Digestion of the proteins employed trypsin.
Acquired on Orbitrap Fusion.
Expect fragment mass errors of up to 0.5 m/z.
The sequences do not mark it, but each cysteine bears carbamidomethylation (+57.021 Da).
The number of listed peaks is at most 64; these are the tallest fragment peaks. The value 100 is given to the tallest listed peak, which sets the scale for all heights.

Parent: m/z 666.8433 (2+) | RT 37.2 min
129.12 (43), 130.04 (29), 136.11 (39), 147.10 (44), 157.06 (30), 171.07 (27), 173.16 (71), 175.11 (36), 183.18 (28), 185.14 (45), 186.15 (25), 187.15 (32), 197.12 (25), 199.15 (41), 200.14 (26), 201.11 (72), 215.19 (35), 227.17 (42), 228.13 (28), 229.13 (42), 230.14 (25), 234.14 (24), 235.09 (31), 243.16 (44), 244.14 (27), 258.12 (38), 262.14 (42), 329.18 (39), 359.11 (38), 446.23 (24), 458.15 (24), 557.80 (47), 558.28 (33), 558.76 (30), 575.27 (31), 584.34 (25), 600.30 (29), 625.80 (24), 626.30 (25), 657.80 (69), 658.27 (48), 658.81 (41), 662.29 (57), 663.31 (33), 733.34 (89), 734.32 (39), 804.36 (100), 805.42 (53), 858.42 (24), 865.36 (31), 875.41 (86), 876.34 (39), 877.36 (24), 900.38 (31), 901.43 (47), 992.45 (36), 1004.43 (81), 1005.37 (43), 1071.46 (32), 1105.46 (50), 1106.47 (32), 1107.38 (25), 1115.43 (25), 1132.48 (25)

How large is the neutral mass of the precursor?
1331.672 Da, which is the difference m/z − 1.00728 multiplied by 2.

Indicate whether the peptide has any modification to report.
No modifications to list.

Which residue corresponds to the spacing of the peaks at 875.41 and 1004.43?
The observed gap, 129.02, agrees with the residue mass of glutamate (E), 129.04.

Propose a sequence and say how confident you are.
SLQEAAASELASR
Probability correct: 99%
Next best: n/a

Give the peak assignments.
175.11 [y1], 262.14 [y2], 446.23 [y4], 575.27 [y5], 662.29 [y6], 733.34 [y7], 804.36 [y8], 875.41 [y9], 1004.43 [y10], 1132.48 [y11], 201.11 [b2], 329.18 [b3], 458.15 [b4], 600.30 [b6], 1071.46 [b11], 157.06 [y1-H2O], 858.42 [y9-NH3], 1115.43 [y11-NH3], 183.18 [b2-H2O], 173.16 [a2], 657.80 [p-H2O++], 734.32 [y7 M+1], 805.42 [y8 M+1], 876.34 [y9 M+1], 1005.37 [y10 M+1]

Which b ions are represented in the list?
b2, b3, b4, b6 and b11.

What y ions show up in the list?
y1, y2, y4, y5, y6, y7, y8, y9, y10 and y11.

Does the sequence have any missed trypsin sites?
The peptide contains none.

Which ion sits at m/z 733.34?
The peak at m/z 733.34 is y7: the last 7 residues (ASELASR), charge 1+.